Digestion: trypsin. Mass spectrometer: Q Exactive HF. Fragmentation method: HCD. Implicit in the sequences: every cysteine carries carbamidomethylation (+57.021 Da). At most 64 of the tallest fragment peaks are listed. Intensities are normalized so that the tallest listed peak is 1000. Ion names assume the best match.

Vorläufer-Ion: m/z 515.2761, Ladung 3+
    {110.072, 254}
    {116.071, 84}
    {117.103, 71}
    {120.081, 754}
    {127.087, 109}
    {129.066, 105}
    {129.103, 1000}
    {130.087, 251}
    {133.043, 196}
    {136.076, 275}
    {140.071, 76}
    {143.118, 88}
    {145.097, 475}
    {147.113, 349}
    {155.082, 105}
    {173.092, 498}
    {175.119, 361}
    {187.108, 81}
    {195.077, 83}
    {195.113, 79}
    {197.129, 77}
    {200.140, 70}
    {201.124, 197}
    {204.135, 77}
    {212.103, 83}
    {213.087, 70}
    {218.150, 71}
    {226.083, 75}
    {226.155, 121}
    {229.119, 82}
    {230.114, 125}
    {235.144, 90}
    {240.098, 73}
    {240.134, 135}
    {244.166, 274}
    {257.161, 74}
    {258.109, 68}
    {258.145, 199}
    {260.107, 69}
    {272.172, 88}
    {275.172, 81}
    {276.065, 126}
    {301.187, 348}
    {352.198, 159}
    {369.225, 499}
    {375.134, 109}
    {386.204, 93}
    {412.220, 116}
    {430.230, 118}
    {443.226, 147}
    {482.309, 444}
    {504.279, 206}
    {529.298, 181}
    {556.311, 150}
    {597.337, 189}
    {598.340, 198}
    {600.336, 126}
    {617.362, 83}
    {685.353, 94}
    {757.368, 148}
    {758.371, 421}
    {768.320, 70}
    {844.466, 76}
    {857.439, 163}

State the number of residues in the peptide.
13 residues long.

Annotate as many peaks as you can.
147.113  y1+ +K
275.172  y2+ +Q
504.279  y4+ +TQ
617.362  y5+ +L
200.140  b2+ +KA
443.226  b4+ +QD
556.311  b5+ +L
685.353  b6+ +E
129.103  y1-H2O+
130.087  y1-NH3+
257.161  y2-H2O+
258.145  y2-NH3+
386.204  y3-NH3+
600.336  y5-NH3+

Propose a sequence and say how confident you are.
KAQDLENQLTQQK
Match confidence: 99%
Apparently also in the isolation window: TAVCDIPPR [z=2] - b2+ 173.092, y1+ 175.119, y2+ 272.172, y3+ 369.225, y4+ 482.309, y5+ 597.337, y6+ 757.368